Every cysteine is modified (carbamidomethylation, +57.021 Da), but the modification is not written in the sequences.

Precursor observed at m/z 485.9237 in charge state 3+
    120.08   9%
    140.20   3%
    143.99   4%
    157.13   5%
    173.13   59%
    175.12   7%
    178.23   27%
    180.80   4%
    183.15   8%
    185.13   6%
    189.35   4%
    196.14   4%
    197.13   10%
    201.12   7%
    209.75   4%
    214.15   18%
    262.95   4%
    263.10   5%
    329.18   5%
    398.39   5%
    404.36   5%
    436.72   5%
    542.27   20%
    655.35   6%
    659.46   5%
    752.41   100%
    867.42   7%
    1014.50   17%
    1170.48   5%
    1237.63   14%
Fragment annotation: 175.12 y1+, 542.27 y4+, 655.35 y5+, 752.41 y6+, 867.42 y7+, 1014.50 y8+, 201.12 b2+, 329.18 b3+, 1237.63 y10-H2O+, 173.13 a2+, 263.10 int FD, 120.08 imm F
Proposed peptides:
  SIQIFDPLTHER [0.99]
PTMs: none | Chemical formula: C65H102N18O20 | Mass error: -1.7 ppm | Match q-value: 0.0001 | From protein: DDB1- and CUL4-associated factor 10 isoform X1 (LOC113505022, A0A7E5WRD4) | Position in protein: 87-98 | Observed mass: 1454.749 Da | Residues whose order the peaks leave open: S1-I2, T9-E11

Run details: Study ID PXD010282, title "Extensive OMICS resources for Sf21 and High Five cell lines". Species in the dataset: Spodoptera frugiperda and Trichoplusia ni. Experimental condition: strain: High Five; material: cells; extract: tryptic peptides, high pH reversed-phase prefractionated; method: MaxQuant Andromeda peak list, HCD FTMS. Enzymatic digestion was performed using trypsin. Fragment peaks have been charge-reduced to 1+ wherever their charge could be determined.